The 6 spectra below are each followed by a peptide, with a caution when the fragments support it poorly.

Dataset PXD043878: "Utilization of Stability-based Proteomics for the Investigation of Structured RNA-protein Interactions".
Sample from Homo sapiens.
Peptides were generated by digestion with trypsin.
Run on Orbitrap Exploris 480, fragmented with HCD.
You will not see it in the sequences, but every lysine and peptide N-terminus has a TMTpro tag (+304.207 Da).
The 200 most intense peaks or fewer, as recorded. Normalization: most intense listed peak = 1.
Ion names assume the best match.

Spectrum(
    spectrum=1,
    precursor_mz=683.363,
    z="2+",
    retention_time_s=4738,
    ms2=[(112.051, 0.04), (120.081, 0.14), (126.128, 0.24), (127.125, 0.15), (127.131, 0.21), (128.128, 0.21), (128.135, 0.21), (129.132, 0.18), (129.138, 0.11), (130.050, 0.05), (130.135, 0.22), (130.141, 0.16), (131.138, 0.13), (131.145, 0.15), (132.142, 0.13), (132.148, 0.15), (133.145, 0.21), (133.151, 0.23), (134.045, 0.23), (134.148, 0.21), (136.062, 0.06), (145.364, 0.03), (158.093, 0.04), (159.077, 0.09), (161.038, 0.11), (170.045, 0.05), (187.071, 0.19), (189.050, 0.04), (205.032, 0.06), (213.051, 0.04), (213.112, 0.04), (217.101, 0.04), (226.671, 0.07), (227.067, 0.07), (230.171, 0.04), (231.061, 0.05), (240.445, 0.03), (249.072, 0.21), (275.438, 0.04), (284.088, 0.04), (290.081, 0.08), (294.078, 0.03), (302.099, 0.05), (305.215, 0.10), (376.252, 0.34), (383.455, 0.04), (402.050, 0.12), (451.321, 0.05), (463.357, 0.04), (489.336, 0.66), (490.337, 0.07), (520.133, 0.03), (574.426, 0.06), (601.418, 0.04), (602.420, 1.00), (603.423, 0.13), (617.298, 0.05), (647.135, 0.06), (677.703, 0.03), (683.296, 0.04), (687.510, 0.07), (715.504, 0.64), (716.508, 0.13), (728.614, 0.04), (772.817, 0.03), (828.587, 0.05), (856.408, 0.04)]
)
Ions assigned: b3 (602.420) | b2 (489.336) | b4 (715.504) | b1 (376.252) | tag reporter (126.128) | tag reporter (133.151) | tag reporter (130.135) | tag reporter (134.148) | tag reporter (128.128) | tag reporter (133.145) | tag reporter (128.135) | tag reporter (127.131) | y2 (249.072) | int. GE (187.071) | tag reporter (129.132) | tag reporter (130.141) | tag reporter (127.125) | tag reporter (132.148) | tag reporter (131.145) | tag reporter (132.142) | b3 13C (603.423) | b4 13C (716.508) | tag reporter (131.138) | int. CG (161.038) | tag reporter (129.138) | cleaved tag (305.215) | int. GE-CO (159.077) | int. CGE (290.081) | b2 13C (490.337) | a4 (687.510) | a3 (574.426) | y2-H2O (231.061) | int. GED (302.099) | b5 (828.587) | int. LC (217.101) | int. GED-H2O (284.088) | y5-H2O (520.133)
Possible peptides:
* ALLLLCGEDD | high
Monoisotopic mass: 1364.7182 Da
From protein: Annexin A5 (ANXA5, P08758)

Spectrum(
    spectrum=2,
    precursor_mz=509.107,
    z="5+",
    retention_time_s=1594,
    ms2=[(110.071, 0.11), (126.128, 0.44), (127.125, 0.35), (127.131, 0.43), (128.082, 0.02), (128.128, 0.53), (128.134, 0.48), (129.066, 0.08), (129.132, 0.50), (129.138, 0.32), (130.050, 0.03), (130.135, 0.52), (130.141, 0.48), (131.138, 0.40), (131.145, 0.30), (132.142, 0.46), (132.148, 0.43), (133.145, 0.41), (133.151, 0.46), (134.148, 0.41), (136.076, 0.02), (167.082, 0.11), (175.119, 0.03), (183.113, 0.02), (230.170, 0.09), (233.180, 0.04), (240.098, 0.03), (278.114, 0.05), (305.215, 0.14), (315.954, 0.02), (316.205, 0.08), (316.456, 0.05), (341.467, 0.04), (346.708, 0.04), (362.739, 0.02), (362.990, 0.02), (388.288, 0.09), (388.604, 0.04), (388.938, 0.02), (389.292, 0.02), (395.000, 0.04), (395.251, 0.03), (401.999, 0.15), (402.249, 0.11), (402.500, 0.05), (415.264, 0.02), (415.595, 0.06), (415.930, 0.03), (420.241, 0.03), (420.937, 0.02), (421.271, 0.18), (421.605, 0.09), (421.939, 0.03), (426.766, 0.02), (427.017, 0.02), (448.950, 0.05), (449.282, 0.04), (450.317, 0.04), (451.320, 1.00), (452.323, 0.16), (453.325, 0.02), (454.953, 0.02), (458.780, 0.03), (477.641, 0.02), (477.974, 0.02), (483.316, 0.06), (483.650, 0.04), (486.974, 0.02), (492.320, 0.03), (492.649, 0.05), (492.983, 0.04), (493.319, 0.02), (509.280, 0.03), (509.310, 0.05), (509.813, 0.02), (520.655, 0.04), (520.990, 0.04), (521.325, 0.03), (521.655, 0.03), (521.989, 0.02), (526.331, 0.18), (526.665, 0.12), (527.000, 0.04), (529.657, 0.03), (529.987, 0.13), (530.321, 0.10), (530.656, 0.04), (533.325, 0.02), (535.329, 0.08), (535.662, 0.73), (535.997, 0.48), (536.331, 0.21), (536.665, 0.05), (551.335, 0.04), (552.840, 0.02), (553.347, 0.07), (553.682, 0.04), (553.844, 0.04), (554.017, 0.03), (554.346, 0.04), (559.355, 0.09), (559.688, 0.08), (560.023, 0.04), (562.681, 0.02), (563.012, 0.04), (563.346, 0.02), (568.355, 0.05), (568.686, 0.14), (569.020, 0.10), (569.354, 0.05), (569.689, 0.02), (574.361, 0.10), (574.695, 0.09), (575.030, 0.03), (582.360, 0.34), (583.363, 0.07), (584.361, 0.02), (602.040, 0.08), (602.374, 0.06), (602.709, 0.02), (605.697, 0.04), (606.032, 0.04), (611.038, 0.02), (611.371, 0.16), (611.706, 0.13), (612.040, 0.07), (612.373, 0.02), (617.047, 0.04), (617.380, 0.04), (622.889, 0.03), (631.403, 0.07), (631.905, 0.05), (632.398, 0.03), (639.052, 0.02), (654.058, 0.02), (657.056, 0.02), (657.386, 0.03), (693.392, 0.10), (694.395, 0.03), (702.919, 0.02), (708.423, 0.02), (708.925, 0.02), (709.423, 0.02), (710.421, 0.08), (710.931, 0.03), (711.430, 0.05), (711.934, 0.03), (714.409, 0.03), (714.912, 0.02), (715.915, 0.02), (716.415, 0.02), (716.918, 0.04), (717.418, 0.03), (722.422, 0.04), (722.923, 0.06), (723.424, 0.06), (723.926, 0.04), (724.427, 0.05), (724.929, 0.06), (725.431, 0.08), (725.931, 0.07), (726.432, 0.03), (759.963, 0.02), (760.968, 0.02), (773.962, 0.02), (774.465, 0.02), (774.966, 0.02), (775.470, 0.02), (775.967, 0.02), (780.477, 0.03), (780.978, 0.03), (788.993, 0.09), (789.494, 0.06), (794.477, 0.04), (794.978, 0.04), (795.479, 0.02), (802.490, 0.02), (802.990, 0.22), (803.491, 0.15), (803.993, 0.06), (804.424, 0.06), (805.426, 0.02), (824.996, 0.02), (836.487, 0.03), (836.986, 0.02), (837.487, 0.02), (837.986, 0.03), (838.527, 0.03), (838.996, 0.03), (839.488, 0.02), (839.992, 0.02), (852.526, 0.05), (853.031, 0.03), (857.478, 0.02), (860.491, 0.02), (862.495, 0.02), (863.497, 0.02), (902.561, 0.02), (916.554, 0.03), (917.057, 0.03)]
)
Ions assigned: y1 (451.320) | b8^3 (535.662) | tag reporter (128.128) | tag reporter (130.135) | tag reporter (129.132) | tag reporter (130.141) | b8^3 13C (535.997) | tag reporter (128.134) | tag reporter (132.142) | tag reporter (133.151) | tag reporter (126.128) | tag reporter (127.131) | tag reporter (132.148) | tag reporter (134.148) | tag reporter (133.145) | tag reporter (131.138) | tag reporter (127.125) | y2 (582.360) | tag reporter (129.138) | tag reporter (131.145) | b8^2 (802.990) | b8^3 13C2 (536.331) | b5^3 (421.271) | y1 13C (452.323) | b10^3 (611.371) | b8^2 13C (803.491) | b9^3 (568.686) | cleaved tag (305.215) | b10^3 13C (611.706) | b9^3 13C (569.020) | y3-NH3 (693.392) | b5^3 13C (421.605) | y3 (710.421) | b5^2 (631.403) | y2 13C (583.363) | b10^3 13C2 (612.040) | b8^2 13C2 (803.993) | b7^3 (492.649) | b5^2 13C (631.905) | b9^3 13C2 (569.354) | b8^3 13C3 (536.665) | b9^2 (852.526) | y3 13C (711.430) | b8-NH3^2 (794.477) | b7^3 13C (492.983) | b8-NH3^2 13C (794.978) | b10^2 (916.554) | y3-NH3 13C (694.395) | b10^2 13C (917.057) | b5-NH3^2 (622.889) | b9^2 13C (853.031) | b5^3 13C2 (421.939) | b6^3 (454.953) | y2 13C2 (584.361) | y1 13C2 (453.325) | b10^3 13C3 (612.373) | b11^3 (654.058) | b8-NH3^2 13C2 (795.479) | b9^3 13C3 (569.689) | b7^3 13C2 (493.319)
Possible peptides:
* RRKPDTIEVQQMK | high
Monoisotopic mass: 2540.5042 Da

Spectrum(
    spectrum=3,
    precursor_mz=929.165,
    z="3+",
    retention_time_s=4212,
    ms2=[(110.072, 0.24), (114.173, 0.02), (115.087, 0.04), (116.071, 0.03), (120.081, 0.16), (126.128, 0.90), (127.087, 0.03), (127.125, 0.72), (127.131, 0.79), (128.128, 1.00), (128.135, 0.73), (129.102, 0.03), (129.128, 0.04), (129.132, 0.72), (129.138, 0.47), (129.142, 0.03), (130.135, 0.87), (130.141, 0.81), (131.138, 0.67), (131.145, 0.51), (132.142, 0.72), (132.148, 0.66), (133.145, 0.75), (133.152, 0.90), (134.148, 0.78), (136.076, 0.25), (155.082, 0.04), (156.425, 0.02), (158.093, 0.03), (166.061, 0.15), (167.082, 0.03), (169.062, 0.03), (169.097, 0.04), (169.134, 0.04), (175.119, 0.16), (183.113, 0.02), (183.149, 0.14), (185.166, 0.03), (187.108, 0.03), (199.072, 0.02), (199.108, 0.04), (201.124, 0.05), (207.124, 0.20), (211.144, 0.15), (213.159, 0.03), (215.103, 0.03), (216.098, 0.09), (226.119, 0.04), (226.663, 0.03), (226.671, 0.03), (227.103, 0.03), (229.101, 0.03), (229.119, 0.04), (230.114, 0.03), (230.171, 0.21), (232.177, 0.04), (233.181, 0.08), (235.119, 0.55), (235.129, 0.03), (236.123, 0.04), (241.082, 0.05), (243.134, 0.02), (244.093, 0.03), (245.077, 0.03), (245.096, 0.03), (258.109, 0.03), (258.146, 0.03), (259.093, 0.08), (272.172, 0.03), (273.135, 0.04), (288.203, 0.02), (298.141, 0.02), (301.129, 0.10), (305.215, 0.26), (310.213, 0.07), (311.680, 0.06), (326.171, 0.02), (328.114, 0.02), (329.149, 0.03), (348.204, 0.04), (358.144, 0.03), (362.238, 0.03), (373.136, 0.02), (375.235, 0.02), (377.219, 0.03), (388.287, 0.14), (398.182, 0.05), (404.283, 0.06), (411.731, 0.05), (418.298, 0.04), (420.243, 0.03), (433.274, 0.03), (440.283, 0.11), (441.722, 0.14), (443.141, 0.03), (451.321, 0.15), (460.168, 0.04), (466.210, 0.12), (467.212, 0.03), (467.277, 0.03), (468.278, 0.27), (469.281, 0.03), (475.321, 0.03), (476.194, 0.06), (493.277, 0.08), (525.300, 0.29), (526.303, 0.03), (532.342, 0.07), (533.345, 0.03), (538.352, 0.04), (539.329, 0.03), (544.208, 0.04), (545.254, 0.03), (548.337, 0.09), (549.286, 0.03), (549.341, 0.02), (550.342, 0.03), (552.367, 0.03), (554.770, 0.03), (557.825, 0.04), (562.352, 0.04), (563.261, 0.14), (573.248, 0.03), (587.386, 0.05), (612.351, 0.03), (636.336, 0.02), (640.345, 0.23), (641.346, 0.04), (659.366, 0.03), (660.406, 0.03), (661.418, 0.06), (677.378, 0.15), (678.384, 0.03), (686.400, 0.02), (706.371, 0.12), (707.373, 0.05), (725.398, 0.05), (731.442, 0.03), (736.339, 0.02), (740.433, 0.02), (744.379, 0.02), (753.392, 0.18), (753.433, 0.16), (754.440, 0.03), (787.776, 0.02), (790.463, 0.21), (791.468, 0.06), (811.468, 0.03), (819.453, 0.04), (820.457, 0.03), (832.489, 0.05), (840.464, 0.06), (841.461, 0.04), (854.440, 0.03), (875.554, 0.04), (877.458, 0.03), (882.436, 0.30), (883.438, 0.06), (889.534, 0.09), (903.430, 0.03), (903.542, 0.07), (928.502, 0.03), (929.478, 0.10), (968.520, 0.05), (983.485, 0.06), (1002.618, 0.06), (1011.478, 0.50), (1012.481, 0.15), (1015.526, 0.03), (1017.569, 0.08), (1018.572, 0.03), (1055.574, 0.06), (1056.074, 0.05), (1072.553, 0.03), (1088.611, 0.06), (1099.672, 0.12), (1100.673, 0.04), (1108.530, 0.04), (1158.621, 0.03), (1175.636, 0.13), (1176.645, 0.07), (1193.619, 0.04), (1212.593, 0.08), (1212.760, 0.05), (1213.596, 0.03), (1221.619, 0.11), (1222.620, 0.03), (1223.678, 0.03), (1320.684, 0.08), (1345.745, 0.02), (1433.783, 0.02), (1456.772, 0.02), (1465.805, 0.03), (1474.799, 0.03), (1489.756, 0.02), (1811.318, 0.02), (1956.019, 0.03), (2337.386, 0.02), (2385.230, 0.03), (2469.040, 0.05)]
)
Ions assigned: tag reporter (128.128) | tag reporter (126.128) | tag reporter (133.152) | tag reporter (130.135) | tag reporter (130.141) | tag reporter (127.131) | tag reporter (134.148) | tag reporter (133.145) | tag reporter (128.135) | tag reporter (132.142) | tag reporter (127.125) | tag reporter (129.132) | tag reporter (131.138) | tag reporter (132.148) | tag reporter (131.145) | b6 (1011.478) | tag reporter (129.138) | b5 (882.436) | b2 (525.300) | b1 (468.278) | cleaved tag (305.215) | imm Y (136.076) | imm H (110.072) | int. IEKD (790.463) | b4 (753.392) | imm F (120.081) | b6 13C (1012.481) | int. EKD (677.378) | y4 (563.261) | y3 (466.210) | b8 (1221.619) | a1 (440.283) | b9 (1320.684) | int. PLV (310.213) | int. KDL (661.418) | a6 (983.485) | b13^2 (1055.574) | int. IEKD 13C (791.468) | b5 13C (883.438) | int. PHY (398.182) | b13^2 13C (1056.074) | a4 (725.398) | a8 (1193.619) | b7 (1108.530) | int. LPH (348.204) | tag reporter (129.128) | a5 (854.440) | b1 13C (469.281) | y2 (329.149) | b2 13C (526.303) | y7 (1223.678) | y9 (1465.805) | b8 13C (1222.620) | int. PME (358.144) | y4-H2O (545.254) | tag reporter (129.142) | int. EKD 13C (678.384) | int. EKD-H2O (659.366) | y3 13C (467.212) | int. DLP (326.171)
Possible peptides:
* YGPMEEPLVIEKDLPHYF | high
Monoisotopic mass: 2784.4694 Da
From protein: Phospholipid hydroperoxide glutathione peroxidase GPX4 (GPX4, P36969)

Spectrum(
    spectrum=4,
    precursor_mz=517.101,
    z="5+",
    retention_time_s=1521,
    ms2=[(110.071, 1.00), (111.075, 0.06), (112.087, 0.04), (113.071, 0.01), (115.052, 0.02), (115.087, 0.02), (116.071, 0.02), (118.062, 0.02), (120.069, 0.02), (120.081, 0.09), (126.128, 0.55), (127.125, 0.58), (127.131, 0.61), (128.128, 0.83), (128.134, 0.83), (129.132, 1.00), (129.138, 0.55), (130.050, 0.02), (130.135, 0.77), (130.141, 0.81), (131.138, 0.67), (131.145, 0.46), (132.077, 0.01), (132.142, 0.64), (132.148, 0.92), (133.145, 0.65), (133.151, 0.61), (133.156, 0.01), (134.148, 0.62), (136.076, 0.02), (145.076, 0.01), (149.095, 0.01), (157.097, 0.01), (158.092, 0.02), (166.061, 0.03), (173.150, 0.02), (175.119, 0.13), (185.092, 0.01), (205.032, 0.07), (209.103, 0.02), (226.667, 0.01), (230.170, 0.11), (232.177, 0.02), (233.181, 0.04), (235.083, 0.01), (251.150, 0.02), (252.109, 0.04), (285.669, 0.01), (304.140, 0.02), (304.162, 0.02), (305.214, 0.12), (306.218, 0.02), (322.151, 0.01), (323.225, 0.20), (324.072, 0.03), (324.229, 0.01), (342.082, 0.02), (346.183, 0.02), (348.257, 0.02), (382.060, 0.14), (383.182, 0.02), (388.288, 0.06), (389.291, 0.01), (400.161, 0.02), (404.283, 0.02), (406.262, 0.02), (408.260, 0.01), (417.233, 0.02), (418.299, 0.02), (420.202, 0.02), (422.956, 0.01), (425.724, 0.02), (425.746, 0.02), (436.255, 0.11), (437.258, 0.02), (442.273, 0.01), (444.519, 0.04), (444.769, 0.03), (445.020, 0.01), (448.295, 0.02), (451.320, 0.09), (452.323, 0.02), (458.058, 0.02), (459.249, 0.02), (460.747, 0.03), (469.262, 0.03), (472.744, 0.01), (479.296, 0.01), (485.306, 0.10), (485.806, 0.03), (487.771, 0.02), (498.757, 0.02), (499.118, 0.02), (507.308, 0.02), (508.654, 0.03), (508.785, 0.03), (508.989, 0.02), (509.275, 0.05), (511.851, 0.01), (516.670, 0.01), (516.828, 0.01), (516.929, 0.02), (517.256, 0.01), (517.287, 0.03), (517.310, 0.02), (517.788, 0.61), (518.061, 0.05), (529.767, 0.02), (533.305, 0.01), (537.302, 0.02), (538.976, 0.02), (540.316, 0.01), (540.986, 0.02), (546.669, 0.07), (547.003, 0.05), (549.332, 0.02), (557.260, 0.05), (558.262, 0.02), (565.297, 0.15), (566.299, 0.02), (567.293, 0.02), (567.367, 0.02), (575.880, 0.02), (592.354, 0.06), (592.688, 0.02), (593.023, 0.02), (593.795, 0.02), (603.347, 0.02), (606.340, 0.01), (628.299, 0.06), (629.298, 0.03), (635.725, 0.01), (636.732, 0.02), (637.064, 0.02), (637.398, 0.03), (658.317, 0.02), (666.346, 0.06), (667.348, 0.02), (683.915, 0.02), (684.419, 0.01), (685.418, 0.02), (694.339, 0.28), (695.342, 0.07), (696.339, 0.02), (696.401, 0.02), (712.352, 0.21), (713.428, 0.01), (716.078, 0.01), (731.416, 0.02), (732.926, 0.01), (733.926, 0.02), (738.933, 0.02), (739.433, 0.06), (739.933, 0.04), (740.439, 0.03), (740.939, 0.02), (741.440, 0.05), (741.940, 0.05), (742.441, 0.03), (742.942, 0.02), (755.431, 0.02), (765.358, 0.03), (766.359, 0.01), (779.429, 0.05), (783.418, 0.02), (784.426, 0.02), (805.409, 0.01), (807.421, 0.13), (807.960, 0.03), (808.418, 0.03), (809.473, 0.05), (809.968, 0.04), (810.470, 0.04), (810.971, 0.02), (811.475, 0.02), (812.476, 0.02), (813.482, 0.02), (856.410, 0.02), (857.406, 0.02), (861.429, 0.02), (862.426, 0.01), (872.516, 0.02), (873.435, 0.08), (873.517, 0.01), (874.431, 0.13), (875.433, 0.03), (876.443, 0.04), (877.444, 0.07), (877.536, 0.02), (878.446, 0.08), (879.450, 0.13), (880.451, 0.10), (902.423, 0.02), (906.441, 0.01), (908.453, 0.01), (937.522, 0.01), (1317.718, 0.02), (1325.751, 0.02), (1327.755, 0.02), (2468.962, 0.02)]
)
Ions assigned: tag reporter (129.132) | imm H (110.071) | tag reporter (132.148) | tag reporter (128.134) | tag reporter (128.128) | tag reporter (130.141) | tag reporter (130.135) | tag reporter (131.138) | tag reporter (133.145) | tag reporter (132.142) | tag reporter (134.148) | tag reporter (133.151) | tag reporter (127.131) | tag reporter (127.125) | tag reporter (129.138) | tag reporter (126.128) | tag reporter (131.145) | b3 (694.339) | b2 (565.297) | b4 (807.421) | cleaved tag (305.214) | b1 (436.255) | y1 (451.320) | y8^3 (546.669) | b3 13C (695.342) | a3 (666.346) | y9^3 (592.354) | imm H 13C (111.075) | y8^3 13C (547.003) | a4 (779.429) | imm R-NH3 (112.087) | b4 13C (808.418) | y7^3 (508.654) | b6^2 (529.767) | b2 13C (566.299) | b7^2 (593.795) | b1 13C (437.258) | y9^3 13C (592.688) | a2 (537.302) | cleaved tag 13C (306.218) | y4-NH3^2 (575.880) | b3 13C2 (696.339) | a3 13C (667.348) | b8^2 (658.317) | y1 13C (452.323) | y7^3 13C (508.989) | y9^3 13C2 (593.023) | y5^3 (422.956) | b5^2 (472.744) | tag reporter (133.156) | a1 (408.260) | y3-NH3^2 (511.851) | y12^3 (716.078)
Possible peptides:
* MEELHNQEVQKRK | high
Monoisotopic mass: 2580.4628 Da
From protein: Non-POU domain-containing octamer-binding protein (NONO, Q15233)

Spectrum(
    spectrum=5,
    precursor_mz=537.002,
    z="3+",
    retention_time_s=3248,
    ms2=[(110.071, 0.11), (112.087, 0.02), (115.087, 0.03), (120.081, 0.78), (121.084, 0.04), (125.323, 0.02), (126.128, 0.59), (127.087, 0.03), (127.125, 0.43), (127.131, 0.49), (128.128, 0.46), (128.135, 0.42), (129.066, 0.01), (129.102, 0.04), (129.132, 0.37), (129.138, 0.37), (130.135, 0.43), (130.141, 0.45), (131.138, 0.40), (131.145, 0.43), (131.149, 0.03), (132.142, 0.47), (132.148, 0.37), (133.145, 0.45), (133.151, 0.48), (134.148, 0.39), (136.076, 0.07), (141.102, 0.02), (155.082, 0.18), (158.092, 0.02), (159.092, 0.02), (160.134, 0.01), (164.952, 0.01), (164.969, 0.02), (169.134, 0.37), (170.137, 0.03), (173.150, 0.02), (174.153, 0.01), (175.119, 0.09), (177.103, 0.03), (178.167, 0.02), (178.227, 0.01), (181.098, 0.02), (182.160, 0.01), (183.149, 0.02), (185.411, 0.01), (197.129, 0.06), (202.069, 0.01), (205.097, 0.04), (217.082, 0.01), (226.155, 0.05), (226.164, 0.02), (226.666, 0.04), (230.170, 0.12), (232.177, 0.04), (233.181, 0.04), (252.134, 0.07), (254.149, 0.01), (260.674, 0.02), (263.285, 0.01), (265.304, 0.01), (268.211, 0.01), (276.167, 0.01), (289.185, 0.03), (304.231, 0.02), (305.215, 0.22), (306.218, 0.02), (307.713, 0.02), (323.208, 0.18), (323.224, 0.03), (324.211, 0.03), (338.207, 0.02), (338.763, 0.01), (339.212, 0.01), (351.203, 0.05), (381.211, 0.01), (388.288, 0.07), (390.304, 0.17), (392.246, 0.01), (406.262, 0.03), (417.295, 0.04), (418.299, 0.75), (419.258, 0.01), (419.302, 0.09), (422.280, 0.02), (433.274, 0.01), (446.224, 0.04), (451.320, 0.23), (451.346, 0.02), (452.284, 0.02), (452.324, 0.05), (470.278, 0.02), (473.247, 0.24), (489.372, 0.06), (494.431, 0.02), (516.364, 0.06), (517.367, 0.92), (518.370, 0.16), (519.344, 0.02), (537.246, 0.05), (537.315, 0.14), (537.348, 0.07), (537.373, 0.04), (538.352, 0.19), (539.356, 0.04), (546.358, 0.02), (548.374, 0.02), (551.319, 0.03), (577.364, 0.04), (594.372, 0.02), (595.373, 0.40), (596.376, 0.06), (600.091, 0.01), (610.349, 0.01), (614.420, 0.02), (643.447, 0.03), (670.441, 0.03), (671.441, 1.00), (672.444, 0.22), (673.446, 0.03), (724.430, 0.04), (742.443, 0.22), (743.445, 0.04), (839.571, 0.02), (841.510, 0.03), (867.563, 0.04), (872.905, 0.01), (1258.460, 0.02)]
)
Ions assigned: b4 (671.441) | b2 (517.367) | imm F (120.081) | b1 (418.299) | tag reporter (126.128) | tag reporter (127.131) | tag reporter (133.151) | tag reporter (132.142) | tag reporter (128.128) | tag reporter (133.145) | tag reporter (130.141) | tag reporter (130.135) | tag reporter (131.145) | tag reporter (127.125) | tag reporter (128.135) | y3 (595.373) | tag reporter (131.138) | tag reporter (134.148) | tag reporter (132.148) | int. VP-CO (169.134) | tag reporter (129.132) | tag reporter (129.138) | y1 (451.320) | cleaved tag (305.215) | y4 (742.443) | b4 13C (672.444) | int. PG (155.082) | a1 (390.304) | b2 13C (518.370) | b1 13C (419.302) | int. PGP (252.134) | y3 13C (596.376) | a2 (489.372) | int. VP (197.129) | y1 13C (452.324) | int. VPGP (351.203) | y3-H2O (577.364) | b6 (867.563) | y4 13C (743.445) | y4-H2O (724.430) | imm F 13C (121.084) | int. FG (205.097) | y5 (841.510) | int. PG-CO (127.087) | a4 (643.447) | tag reporter (131.149) | b4 13C2 (673.446) | y3-H2O^2 (289.185) | int. VP-CO 13C (170.137) | int. FG-CO (177.103) | b3 (614.420) | y1^2 (226.164) | a6 (839.571) | y2-H2O^2 (260.674) | cleaved tag 13C (306.218) | int. VPG (254.149)
Possible peptides:
* LVPGPVFGSK | high
Monoisotopic mass: 1607.9896 Da
From protein: Vesicular integral-membrane protein VIP36 (LMAN2, Q12907)

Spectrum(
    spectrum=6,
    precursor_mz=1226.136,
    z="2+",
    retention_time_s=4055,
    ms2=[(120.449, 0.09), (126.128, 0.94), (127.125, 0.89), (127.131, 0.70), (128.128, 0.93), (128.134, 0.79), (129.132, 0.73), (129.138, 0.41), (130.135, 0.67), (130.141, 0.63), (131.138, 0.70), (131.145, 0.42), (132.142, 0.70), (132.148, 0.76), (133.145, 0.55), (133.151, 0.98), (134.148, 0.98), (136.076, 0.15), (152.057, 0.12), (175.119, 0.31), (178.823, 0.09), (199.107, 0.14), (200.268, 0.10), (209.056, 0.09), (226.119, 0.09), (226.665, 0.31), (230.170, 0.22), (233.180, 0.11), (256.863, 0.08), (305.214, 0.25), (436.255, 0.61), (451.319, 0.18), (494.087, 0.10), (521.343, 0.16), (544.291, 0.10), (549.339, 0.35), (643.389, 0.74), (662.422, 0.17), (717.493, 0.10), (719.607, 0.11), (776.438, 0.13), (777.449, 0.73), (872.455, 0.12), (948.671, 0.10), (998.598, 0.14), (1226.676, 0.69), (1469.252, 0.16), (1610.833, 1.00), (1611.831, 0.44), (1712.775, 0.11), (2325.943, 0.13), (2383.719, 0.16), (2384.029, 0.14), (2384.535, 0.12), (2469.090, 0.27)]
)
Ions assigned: y16-CH4SO (1610.833) | tag reporter (133.151) | tag reporter (134.148) | tag reporter (126.128) | tag reporter (128.128) | tag reporter (127.125) | tag reporter (128.134) | tag reporter (132.148) | y6 (643.389) | tag reporter (129.132) | b4 (777.449) | tag reporter (131.138) | tag reporter (127.131) | tag reporter (132.142) | tag reporter (130.135) | tag reporter (130.141) | b1 (436.255) | tag reporter (133.145) | y16-CH4SO 13C (1611.831) | tag reporter (131.145) | tag reporter (129.138) | b2 (549.339) | y1 (175.119) | cleaved tag (305.214) | b3 (662.422) | a2 (521.343) | y8 (872.455)
Possible peptides:
* MLLDPM[+15.9949]GGIVMTNDGNAILR | low
* MLLDPMGGIVM[+15.9949]TNDGNAILR | very low
From protein: T-complex protein 1 subunit gamma (CCT3, P49368)